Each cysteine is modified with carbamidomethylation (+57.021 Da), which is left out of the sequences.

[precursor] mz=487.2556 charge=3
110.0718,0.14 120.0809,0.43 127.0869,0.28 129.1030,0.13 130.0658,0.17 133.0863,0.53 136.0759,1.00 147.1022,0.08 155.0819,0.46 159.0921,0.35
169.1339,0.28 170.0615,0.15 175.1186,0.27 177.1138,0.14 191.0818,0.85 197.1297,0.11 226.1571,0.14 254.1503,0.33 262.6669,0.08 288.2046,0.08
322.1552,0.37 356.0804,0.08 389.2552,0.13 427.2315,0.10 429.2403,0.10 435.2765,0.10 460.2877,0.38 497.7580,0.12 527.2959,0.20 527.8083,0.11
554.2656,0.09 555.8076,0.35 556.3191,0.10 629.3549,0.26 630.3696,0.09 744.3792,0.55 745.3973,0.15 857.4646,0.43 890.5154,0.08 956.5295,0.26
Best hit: YWGPVIDGHFLR [99%]
PTMs: none | Molecular formula: C71H98N18O16 | Calculated monoisotopic mass: 1458.7408 Da | Explained intensity: 63% | Cleavages seen: 9 of 11 | Source protein: Thyroglobulin (TG, P01266) | Location: 2478-2489 | Organism: Homo sapiens | Neutral mass: 1458.745 Da
Assignments: H immonium = 110.0718 | F immonium = 120.0809 | internal GP-28 = 127.0869 | Y immonium = 136.0759 | internal GP = 155.0819 | W immonium = 159.0921 | internal PV-28 = 169.1339 | y1 = 175.1186 | internal PV = 197.1297 | internal GPV = 254.1503 | y2 = 288.2046 | a2 = 322.1552 | y7^2+ = 429.2403 | y3 = 435.2765 | y9^2+ = 527.2959 | y10^2+ = 555.8076 | y5 = 629.3549 | y6 = 744.3792 | y7 = 857.4646 | y8 = 956.5295

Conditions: Sample from Homo sapiens. Fragmentation was done with HCD.